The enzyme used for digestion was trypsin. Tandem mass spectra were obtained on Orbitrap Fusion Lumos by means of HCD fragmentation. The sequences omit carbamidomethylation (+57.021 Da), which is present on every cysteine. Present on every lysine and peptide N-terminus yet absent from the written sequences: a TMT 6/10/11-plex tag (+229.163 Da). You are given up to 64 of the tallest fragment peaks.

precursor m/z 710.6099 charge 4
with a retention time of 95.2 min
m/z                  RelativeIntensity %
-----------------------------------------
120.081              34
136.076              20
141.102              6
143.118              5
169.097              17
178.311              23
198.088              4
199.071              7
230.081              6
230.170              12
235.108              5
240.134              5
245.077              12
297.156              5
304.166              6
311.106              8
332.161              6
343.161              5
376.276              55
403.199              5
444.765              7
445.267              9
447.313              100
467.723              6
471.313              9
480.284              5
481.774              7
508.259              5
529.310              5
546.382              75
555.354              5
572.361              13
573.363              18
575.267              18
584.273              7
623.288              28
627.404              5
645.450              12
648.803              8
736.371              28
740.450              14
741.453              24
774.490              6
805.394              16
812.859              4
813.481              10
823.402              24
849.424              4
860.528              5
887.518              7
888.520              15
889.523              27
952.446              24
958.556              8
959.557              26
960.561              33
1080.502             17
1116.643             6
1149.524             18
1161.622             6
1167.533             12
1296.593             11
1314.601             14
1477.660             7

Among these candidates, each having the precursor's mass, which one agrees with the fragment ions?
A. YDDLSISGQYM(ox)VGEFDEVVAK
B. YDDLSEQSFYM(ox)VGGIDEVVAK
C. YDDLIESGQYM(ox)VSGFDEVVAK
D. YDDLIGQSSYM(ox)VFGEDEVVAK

Choice B (YDDLSEQSFYM(ox)VGGIDEVVAK).

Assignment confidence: 0.99
Peak labels: 120.081: Imm-F, 136.076: Imm-Y, 230.170: intact tag, 235.108: int SF, 245.077: int DE, 311.106: int YM(ox), 343.161: int GGID, 376.276: y1, 445.267: y6++, 447.313: y2, 508.259: b2, 546.382: y3, 623.288: b3, 645.450: y4, 736.371: b4, 774.490: y5, 805.394: b5-H2O, 823.402: b5, 889.523: y6, 952.446: b6, 1080.502: b7, 1116.643: y9, 1149.524: b8-H2O, 1167.533: b8, 1296.593: b9-H2O, 1314.601: b9, 1477.660: b10